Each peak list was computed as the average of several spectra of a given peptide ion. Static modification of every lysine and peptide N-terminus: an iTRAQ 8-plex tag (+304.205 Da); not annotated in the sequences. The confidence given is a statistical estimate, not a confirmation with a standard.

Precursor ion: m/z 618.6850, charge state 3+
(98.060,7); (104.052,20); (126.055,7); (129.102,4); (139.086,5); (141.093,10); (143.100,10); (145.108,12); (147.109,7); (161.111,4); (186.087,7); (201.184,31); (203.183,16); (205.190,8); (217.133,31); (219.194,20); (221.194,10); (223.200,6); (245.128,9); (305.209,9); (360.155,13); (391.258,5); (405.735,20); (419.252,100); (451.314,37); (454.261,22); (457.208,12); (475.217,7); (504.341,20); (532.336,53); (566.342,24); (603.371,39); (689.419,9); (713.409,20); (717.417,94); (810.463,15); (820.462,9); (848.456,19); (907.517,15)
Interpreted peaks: 104.052 (imm(M)) | 186.087 (int. AN) | 217.133 (int. PF-CO) | 245.128 (int. PF) | 305.209 (intact tag) | 360.155 (int. PFD) | 391.258 (a1) | 405.735 (y4(2+)) | 419.252 (b1) | 451.314 (y1) | 454.261 (y5(2+)) | 457.208 (int. PPFD) | 504.341 (a2) | 532.336 (b2) | 566.342 (y2) | 603.371 (b3) | 689.419 (a4) | 713.409 (y3) | 717.417 (b4) | 810.463 (y4) | 820.462 (a5) | 848.456 (b5) | 907.517 (y5)
Putative peptide: NIANMVPPFDK (very strong)
PTMs: only the fixed ones
Molecular formula: C70[13C]14H136N20[15N]2O22S
Bonds covered: 10 of 10

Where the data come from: Sample origin: Arabidopsis thaliana. Fragmentation method: HCD.